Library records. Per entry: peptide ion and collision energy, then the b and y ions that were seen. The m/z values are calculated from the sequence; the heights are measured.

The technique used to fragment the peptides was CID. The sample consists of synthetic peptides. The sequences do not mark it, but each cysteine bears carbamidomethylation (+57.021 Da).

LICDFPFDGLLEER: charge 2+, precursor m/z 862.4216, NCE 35
[304.162, 4] <y2>
[387.206, 4] <b3>
[416.214, 1] <y7^2>
[433.204, 7] <y3>
[502.233, 6] <b4>
[538.275, 1] <y9^2>
[546.288, 9] <y4>
[611.809, 2] <y10^2>
[649.301, 23] <b5>
[659.372, 2] <y5>
[716.394, 17] <y6>
[746.354, 1] <b6>
[749.338, 41] <y12^2>
[805.880, 3] <y13^2>
[831.421, 8] <y7>
[893.423, 2] <b7>
[978.489, 5] <y8>
[1008.450, 7] <b8>
[1065.471, 2] <b9>
[1075.542, 100] <y9>
[1178.555, 5] <b10>
[1222.610, 16] <y10>
[1291.639, 4] <b11>
[1337.637, 12] <y11>
[1420.682, 3] <b12>
[1497.668, 9] <y12>
[1549.724, 2] <b13>
[1610.752, 1] <y13>

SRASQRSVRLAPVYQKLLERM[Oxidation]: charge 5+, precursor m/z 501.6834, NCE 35
[166.053, 2] <y1>
[226.102, 1] <y3^2>
[244.140, 1] <b2>
[258.472, 2] <b7^3>
[269.158, 1] <y6^3>
[315.178, 1] <b3>
[322.154, 2] <y2>
[339.186, 6] <y5^2>
[343.528, 4] <b9^3>
[343.688, 4] <b6^2>
[366.199, 1] <y8^3>
[381.223, 2] <b10^3>
[387.204, 4] <b7^2>
[399.222, 3] <y9^3>
[402.210, 1] <b4>
[403.234, 4] <y6^2>
[404.902, 5] <b11^3>
[431.573, 2] <y10^3>
[437.253, 3] <b12^3>
[451.197, 15] <y3>
[455.252, 2] <y11^3>
[467.263, 5] <y7^2>
[470.276, 22] <b13^3>
[492.946, 8] <y12^3>
[514.789, 7] <b9^2>
[524.630, 55] <b14^3>
[530.268, 16] <b5>
[548.795, 4] <y8^2>
[564.281, 39] <y4>
[567.317, 95] <b15^3>
[571.331, 2] <b10^2>
[578.003, 2] <y14^3>
[598.329, 11] <y9^2>
[606.850, 7] <b11^2>
[607.013, 7] <y15^3>
[610.015, 100] <b16^3>
[646.855, 15] <y10^2>
[647.710, 15] <b17^3>
[655.376, 1] <b12^2>
[659.047, 5] <y16^3>
[677.365, 24] <y5>
[682.374, 2] <y11^2>
[685.404, 1] <b18^3>
[686.369, 1] <b6>
[701.733, 1] <y17^3>
[704.910, 5] <b13^2>
[728.418, 1] <b19^3>
[730.744, 1] <y18^3>
[738.916, 1] <y12^2>
[754.423, 1] <y19^3>
[780.452, 1] <b20^3>
[786.442, 5] <b14^2>
[805.460, 4] <y6>
[806.457, 1] <y20^3>
[850.471, 4] <b15^2>
[866.501, 1] <y14^2>
[872.470, 1] <b8>
[914.519, 1] <b16^2>
[933.519, 1] <y7>
[1027.603, 1] <b18^2>
[1028.571, 1] <b9>
[1096.582, 1] <y8>
[1170.175, 1] <b20^2>

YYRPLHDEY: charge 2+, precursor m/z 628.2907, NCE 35
[182.081, 1] <y1>
[290.648, 1] <b4^2>
[311.124, 1] <y2>
[327.134, 2] <b2>
[347.190, 1] <b5^2>
[387.177, 1] <y6^2>
[415.719, 9] <b6^2>
[426.151, 3] <y3>
[465.227, 4] <y7^2>
[473.233, 39] <b7^2>
[483.235, 25] <b3>
[537.754, 100] <b8^2>
[546.759, 14] <y8^2>
[563.210, 14] <y4>
[693.372, 19] <b5>
[773.346, 18] <y6>
[830.431, 27] <b6>
[929.448, 8] <y7>
[945.458, 13] <b7>
[1074.500, 1] <b8>
[1092.511, 1] <y8>

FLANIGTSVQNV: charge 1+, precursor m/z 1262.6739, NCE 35
[446.240, 9] <b4>
[546.288, 2] <y5>
[559.324, 16] <b5>
[616.345, 2] <b6>
[647.336, 9] <y6>
[704.357, 100] <y7>
[717.393, 18] <b7>
[804.425, 17] <b8>
[817.441, 63] <y8>
[903.493, 60] <b9>
[931.484, 42] <y9>
[1002.521, 58] <y10>
[1031.552, 78] <b10>
[1115.605, 13] <y11>
[1145.595, 95] <b11>